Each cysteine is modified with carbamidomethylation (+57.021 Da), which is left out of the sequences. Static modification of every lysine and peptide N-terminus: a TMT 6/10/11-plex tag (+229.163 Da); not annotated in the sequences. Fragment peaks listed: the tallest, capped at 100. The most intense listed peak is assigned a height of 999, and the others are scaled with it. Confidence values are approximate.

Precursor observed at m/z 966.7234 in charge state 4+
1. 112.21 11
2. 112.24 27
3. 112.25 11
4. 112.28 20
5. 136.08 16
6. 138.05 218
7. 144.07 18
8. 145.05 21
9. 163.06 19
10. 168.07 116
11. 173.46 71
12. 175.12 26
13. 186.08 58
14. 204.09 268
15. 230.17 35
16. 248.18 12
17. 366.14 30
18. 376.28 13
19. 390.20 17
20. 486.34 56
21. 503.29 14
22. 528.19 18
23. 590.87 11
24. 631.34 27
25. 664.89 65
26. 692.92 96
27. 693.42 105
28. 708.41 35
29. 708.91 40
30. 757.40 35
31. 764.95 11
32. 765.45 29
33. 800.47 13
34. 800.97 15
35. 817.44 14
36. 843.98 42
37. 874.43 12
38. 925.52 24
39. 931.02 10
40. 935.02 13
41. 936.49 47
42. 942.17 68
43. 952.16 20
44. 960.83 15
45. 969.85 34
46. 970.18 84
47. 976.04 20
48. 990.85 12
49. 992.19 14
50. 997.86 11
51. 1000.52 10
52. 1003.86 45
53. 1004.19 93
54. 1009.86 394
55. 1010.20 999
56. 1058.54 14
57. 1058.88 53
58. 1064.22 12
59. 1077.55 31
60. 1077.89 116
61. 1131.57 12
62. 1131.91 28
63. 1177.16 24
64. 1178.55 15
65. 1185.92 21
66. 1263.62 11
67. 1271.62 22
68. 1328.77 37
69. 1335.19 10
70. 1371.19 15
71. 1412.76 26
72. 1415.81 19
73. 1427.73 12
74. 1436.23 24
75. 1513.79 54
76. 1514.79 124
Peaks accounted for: Y1^3+ isotope at 1010.20, Y1^3+ at 1009.86, ox HexNAc at 204.09, ox HexNAc fragment at 138.05, Y2^3+ isotope at 1077.89, ox HexNAc-2H2O at 168.07, Y0^3+ at 942.17, y10^2+ at 664.89, ox HexNAc-H2O at 186.08, y4 at 486.34, Y1+Fuc^3+ isotope at 1058.88, y14^2+ at 843.98, y11^2+ isotope at 708.91, y10 at 1328.77, intact tag at 230.17, y11^2+ at 708.41, Y2^3+ at 1077.55, ox HexHexNAc at 366.14, y12^2+ isotope at 765.45, Y3^3+ isotope at 1131.91, b3 at 631.34, y1 at 175.12, Y0^2+ at 1412.76, y15^2+ at 925.52, y16^2+ at 976.04, y11 at 1415.81, ox HexNAc fragment at 144.07, ox Hex2HexNAc at 528.19, b1 at 390.20, Imm-Y at 136.08, y13^2+ isotope at 800.97, Y1+Fuc^3+ at 1058.54, b2 at 503.29, y7 at 817.44, y13^2+ at 800.47, b5 at 874.43, Y3^3+ at 1131.57, y12^2+ at 764.95
Proposed peptide: CLQN(HexNAc2Hex3Fuc1)ETYSALSPGKSEDVVLR with an M+1 precursor
ID confidence: 0.90
Could also be: n/a
Chemical formula: C156[13C]8H270N32[15N]2O69S
Monoisotopic mass: 3861.8594 Da
Backbone bonds with an ion: 13 of 20
Source protein: Acrosin-binding protein (ACRBP, Q8NEB7)
Location: 509-529
Taxon: Homo sapiens
Residues the ladder does not order: N4-E5, P12-K14, S15-D17, V18-L20

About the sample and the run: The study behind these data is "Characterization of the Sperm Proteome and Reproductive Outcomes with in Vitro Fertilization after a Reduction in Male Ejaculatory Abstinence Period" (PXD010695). Organism: Homo sapiens. The digest was prepared with trypsin. The spectra come from Orbitrap Fusion, and fragmentation was by HCD.